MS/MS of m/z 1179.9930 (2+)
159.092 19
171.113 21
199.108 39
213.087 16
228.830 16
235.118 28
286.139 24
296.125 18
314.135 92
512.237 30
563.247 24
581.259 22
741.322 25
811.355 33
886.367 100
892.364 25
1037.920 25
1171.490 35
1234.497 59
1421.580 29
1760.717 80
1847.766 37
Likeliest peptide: TPSPESPDQWSSSSPHSASDWS
Certainty: high
Modifications: none | Chemical formula: C100H139N27O40 | Matched intensity: 82% | Bond coverage: 7 of 21 | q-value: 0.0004 | Protein match: Neurogenic locus notch homolog protein 2 (Notch2, O35516) | Protein's organism: Mus musculus | Observed mass: 2357.971 Da | Order not fixed by the main ion series: T1-P2, P4-E5, P7-D8, Q9-W10, P15-S22
Labelled peaks:
159.092 19 Imm-W
171.113 21 a2
199.108 39 b2
213.087 16 internal PD
228.830 16 ?
235.118 28 internal PH
286.139 24 b3
296.125 18 internal SPE-H2O
314.135 92 internal SPE
512.237 30 b5
563.247 24 ?
581.259 22 b6-H2O
741.322 25 ?
811.355 33 b8
886.367 100 y8
892.364 25 ?
1037.920 25 ?
1171.490 35 parent-NH3²⁺
1234.497 59 y12
1421.580 29 ?
1760.717 80 y16
1847.766 37 y17

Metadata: No enzymatic digestion preceded the measurement of these peptides. Instrument for these spectra: Q Exactive.